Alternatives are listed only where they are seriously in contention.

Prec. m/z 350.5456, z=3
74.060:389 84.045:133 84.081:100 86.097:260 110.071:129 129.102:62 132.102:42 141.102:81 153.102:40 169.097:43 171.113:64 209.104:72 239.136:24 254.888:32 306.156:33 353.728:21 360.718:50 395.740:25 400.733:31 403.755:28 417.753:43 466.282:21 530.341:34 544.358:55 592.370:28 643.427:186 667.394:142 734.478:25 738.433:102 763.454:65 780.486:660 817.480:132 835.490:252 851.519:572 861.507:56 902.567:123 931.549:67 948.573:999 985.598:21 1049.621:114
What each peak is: 132.102 y1, 544.358 y4, 643.427 y5, 780.486 y6, 851.519 y7, 948.573 y8, 395.740 b7 2+, 763.454 y6-NH3, 417.753 y7-NH3 2+, 931.549 y8-NH3, 466.282 y8-NH3 2+, 74.060 a1, 171.113 a2, 1049.621 precursor, 141.102 int(PA-CO), 169.097 int(PA), 209.104 int(AH), 306.156 int(PAH), 84.045 immonium Q-NH3, 84.081 immonium K-NH3, 86.097 immonium L/I, 110.071 immonium H
First choice: TPAHVRKQL - 0.99
Mods: none
Molecular formula: C46H80N16O12
Precursor error: +0.8 ppm
Explained intensity: 78%
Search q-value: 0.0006
Source protein: Ribonuclease P protein subunit p38 (RPP38, P78345)
Organism: Homo sapiens
Measured neutral mass: 1048.615 Da
Stretches of unproven order: R6-K7

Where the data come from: Source organism: Homo sapiens. Recorded for this sample: extract: MHC class I immunoprecipitated peptides. Undigested sample; no protease applied. Data were collected on orbitrap.